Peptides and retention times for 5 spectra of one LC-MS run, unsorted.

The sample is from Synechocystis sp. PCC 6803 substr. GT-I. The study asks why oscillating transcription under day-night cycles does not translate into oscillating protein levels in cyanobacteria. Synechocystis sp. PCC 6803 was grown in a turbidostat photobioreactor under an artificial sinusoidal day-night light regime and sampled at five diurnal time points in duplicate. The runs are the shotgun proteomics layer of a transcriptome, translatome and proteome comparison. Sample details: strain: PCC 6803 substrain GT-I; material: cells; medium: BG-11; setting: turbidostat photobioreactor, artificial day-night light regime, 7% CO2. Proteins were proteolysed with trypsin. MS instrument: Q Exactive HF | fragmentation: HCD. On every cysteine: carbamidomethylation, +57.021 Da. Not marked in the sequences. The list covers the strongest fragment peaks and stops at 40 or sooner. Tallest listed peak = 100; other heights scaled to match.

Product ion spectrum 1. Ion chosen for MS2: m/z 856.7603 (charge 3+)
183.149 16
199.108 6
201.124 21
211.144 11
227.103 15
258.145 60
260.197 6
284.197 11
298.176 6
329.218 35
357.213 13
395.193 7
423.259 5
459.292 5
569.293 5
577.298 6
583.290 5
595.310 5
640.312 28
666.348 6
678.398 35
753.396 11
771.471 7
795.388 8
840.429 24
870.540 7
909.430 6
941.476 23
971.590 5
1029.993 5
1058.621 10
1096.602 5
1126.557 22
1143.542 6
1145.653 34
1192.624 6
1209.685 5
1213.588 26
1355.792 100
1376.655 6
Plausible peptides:
#1 AVLPEPASLAENYSGQTSIGCYIK (0.99)
Annotation: internal SIG = 258.145; y2 = 260.197; b3 = 284.197; internal PEPA = 395.193; y3 = 423.259; internal PASLAE = 569.293; y4 = 583.290; internal PEPASL = 595.310; y5 = 640.312; y6 = 753.396; y7 = 840.429; y8 = 941.476; y19 2+ = 1029.993; y10 = 1126.557; b12 = 1192.624; y11 = 1213.588; y12 = 1376.655
RT (min): 54.9

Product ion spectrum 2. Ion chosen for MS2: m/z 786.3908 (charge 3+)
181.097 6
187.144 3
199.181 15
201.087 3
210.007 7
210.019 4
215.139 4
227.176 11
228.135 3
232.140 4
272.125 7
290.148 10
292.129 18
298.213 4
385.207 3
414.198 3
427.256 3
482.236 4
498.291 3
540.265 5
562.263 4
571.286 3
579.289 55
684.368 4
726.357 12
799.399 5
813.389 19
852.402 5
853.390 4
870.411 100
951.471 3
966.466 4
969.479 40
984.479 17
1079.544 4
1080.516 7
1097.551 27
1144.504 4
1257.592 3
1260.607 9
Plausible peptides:
#1 LIAEAWDAGGLYQVGSFPSYGR (0.99)
Annotation: a2 = 199.181; internal AE = 201.087; b2 = 227.176; internal QV = 228.135; y2 = 232.140; internal AEA = 272.125; y5 2+ = 290.148; internal YQ = 292.129; b3 = 298.213; internal IAEA = 385.207; b4 = 427.256; y4 = 482.236; b5 = 498.291; y10-H2O 2+ = 540.265; y5-NH3 = 562.263; y5 = 579.289; b6 = 684.368; y6 = 726.357; b7 = 799.399; y7 = 813.389; y8-H2O = 852.402; y8-NH3 = 853.390; y8 = 870.411; y9-H2O = 951.471; b10-H2O = 966.466; y9 = 969.479; b10 = 984.479; b11-H2O = 1079.544; y10-NH3 = 1080.516
RT (min): 60.3

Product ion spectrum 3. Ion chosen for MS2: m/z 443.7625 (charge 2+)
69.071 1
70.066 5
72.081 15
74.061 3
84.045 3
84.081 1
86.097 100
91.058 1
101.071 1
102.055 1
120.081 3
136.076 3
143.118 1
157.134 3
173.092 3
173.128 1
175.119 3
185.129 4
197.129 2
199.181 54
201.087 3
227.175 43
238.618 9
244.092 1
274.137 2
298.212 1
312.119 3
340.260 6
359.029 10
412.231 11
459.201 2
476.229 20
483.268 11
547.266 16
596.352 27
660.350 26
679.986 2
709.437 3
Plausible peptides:
#1 ILLAPM(+15.99)GR (0.98)
Annotation: P immonium = 70.066; L/I immonium = 86.097; internal LA-CO = 157.134; y1 = 175.119; internal LA = 185.129; a2 = 199.181; b2 = 227.175; y4 2+ = 238.618; y5 2+ = 274.137; internal LLA = 298.212; b3 = 340.260; y4-CH4SO = 412.231; y4-NH3 = 459.201; y4 = 476.229; y5-CH4SO = 483.268; y5 = 547.266; y6-CH4SO = 596.352; y6 = 660.350; y7-CH4SO = 709.437
RT (min): 33.7

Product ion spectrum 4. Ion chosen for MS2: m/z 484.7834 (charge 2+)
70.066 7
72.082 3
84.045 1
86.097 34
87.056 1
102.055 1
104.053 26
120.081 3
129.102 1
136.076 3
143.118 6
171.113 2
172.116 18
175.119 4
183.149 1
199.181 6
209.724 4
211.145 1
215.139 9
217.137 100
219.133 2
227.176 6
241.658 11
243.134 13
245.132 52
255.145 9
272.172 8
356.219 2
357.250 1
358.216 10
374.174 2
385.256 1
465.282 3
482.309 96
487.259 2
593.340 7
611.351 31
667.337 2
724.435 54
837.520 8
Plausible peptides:
#1 MLLEPLPR (0.99)
Annotation: P immonium = 70.066; E-H2O immonium = 84.045; L/I immonium = 86.097; E immonium = 102.055; M immonium = 104.053; y1 = 175.119; internal PL-CO = 183.149; internal LL-CO = 199.181; internal PL = 211.145; internal LE-CO = 215.139; a2 = 217.137; internal LL = 227.176; y4 2+ = 241.658; internal LE = 243.134; b2 = 245.132; y2-NH3 = 255.145; y2 = 272.172; internal LLE = 356.219; b3 = 358.216; y3 = 385.256; y4-NH3 = 465.282; y4 = 482.309; b4 = 487.259; y5-H2O = 593.340; y5 = 611.351; y6 = 724.435; y7 = 837.520
RT (min): 43.8

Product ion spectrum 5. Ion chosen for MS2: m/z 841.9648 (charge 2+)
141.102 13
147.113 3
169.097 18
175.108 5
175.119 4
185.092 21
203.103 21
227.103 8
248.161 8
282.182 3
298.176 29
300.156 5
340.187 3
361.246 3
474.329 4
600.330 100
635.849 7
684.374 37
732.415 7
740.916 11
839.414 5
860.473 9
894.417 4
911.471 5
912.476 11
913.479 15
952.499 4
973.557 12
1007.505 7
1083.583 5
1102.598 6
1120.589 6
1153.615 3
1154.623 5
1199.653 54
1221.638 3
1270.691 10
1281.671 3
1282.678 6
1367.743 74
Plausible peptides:
#1 TTIPAPELQEELLTK (0.99)
Annotation: internal PA-CO = 141.102; y1 = 147.113; internal PA = 169.097; a2 = 175.108; b2-H2O = 185.092; b2 = 203.103; internal PE = 227.103; y2 = 248.161; internal IPA = 282.182; b3-H2O = 298.176; internal PEL = 340.187; y3 = 361.246; y4 = 474.329; y10 2+ = 600.330; y11 2+ = 635.849; y12 2+ = 684.374; y6 = 732.415; y13 2+ = 740.916; y7 = 860.473; y8 = 973.557; y9 = 1102.598; y10 = 1199.653; y11 = 1270.691; y12 = 1367.743
RT (min): 49.6